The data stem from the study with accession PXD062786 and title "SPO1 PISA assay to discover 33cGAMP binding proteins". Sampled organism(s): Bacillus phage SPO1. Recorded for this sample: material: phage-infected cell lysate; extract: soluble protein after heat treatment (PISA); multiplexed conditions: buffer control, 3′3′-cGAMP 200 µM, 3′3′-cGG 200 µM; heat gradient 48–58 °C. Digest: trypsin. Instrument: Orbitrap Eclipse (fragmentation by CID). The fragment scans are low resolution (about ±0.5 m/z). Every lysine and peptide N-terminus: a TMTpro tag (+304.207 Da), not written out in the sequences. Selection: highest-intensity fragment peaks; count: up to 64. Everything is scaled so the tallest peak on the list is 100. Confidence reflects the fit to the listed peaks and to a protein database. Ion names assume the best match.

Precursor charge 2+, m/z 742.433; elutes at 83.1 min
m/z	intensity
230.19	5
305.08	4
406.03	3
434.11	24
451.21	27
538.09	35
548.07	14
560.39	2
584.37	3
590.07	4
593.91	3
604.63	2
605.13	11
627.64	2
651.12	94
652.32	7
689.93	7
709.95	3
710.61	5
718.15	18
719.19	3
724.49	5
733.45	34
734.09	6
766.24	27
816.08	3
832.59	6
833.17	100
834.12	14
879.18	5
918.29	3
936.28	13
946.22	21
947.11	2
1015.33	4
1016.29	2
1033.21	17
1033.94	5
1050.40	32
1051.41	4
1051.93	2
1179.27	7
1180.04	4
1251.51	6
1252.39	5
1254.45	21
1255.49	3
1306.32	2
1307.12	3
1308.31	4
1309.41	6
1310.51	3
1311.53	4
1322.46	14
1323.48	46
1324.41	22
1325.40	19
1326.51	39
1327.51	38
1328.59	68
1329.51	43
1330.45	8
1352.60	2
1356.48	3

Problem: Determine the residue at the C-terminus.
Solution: Lysine, symbol K.

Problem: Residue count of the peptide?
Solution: It has 8 residues.

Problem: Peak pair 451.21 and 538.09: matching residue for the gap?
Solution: Peak-to-peak difference 86.88; matches serine (S), residue mass 87.03.

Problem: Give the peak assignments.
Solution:
406.03 → a1
434.11 → b1
451.21 → y1
538.09 → y2
548.07 → b2
605.13 → b3
651.12 → y3
652.32 → y3 M+1
718.15 → b4
719.19 → b4 M+1
733.45 → p-H2O²⁺
766.24 → y4
816.08 → b5-NH3
833.17 → b5
834.12 → b5 M+1
936.28 → y6
946.22 → b6
947.11 → b6 M+1
1015.33 → b7-H2O
1033.21 → b7
1050.40 → y7
1051.41 → y7 M+1

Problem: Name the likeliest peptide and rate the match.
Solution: ENGIDLSK
Posterior probability: 99%

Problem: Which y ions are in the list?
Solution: y1, y2, y3, y4, y6 and y7.

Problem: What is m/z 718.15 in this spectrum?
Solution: The peak at m/z 718.15 belongs to b4, i.e. the first 4 residues (ENGI), charge 1+.

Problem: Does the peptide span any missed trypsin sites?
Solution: Missed cleavages: none.

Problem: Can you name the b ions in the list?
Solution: b1, b2, b3, b4, b5, b6 and b7.